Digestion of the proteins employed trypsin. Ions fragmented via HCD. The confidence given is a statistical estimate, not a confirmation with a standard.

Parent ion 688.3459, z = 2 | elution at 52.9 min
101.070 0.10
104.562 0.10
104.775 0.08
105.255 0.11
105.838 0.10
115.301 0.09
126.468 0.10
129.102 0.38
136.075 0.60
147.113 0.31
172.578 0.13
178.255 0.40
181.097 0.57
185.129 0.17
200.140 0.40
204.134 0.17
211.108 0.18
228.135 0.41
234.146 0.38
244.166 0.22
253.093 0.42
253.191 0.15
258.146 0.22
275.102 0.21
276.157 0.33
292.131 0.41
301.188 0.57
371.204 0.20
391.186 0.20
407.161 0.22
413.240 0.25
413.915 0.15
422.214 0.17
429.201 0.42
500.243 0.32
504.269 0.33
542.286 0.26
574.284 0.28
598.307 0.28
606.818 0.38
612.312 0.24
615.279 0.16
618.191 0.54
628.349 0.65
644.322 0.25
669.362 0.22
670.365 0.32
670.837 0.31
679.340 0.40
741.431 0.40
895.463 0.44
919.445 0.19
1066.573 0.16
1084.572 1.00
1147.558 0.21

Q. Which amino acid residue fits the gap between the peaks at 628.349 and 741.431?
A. The difference is 113.082, which corresponds to leucine or isoleucine (L/I), residue mass 113.084.

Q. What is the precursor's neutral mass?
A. Computed: 1374.677 Da. Method: (m/z − 1.00728) × 2.

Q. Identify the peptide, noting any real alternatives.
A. YQDDLIKEHSK (high)

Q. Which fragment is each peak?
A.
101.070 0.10 immonium Q
104.562 0.10 unknown
104.775 0.08 unknown
105.255 0.11 unknown
105.838 0.10 unknown
115.301 0.09 unknown
126.468 0.10 unknown
129.102 0.38 y1-H2O
136.075 0.60 immonium Y
147.113 0.31 y1
172.578 0.13 unknown
178.255 0.40 unknown
181.097 0.57 unknown
185.129 0.17 unknown
200.140 0.40 unknown
204.134 0.17 unknown
211.108 0.18 unknown
228.135 0.41 unknown
234.146 0.38 y2
244.166 0.22 unknown
253.093 0.42 unknown
253.191 0.15 unknown
258.146 0.22 unknown
275.102 0.21 b2-NH3
276.157 0.33 unknown
292.131 0.41 b2
301.188 0.57 unknown
371.204 0.20 y3
391.186 0.20 unknown
407.161 0.22 b3
413.240 0.25 unknown
413.915 0.15 unknown
422.214 0.17 unknown
429.201 0.42 unknown
500.243 0.32 y4
504.269 0.33 unknown
542.286 0.26 unknown
574.284 0.28 unknown
598.307 0.28 y10-NH3++
606.818 0.38 y10++
612.312 0.24 unknown
615.279 0.16 unknown
618.191 0.54 unknown
628.349 0.65 y5
644.322 0.25 unknown
669.362 0.22 unknown
670.365 0.32 unknown
670.837 0.31 unknown
679.340 0.40 prec-H2O++
741.431 0.40 y6
895.463 0.44 unknown
919.445 0.19 unknown
1066.573 0.16 y9-H2O
1084.572 1.00 y9
1147.558 0.21 unknown

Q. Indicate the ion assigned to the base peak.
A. Peak at m/z 1084.572, assigned y9: the last 9 residues (DDLIKEHSK), charge 1+.

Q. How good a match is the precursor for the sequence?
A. -0.5 ppm, based on a calculated m/z of 688.3462.

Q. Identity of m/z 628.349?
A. The ion at m/z 628.349 is y5, corresponding to the last 5 residues (KEHSK), charge 1+.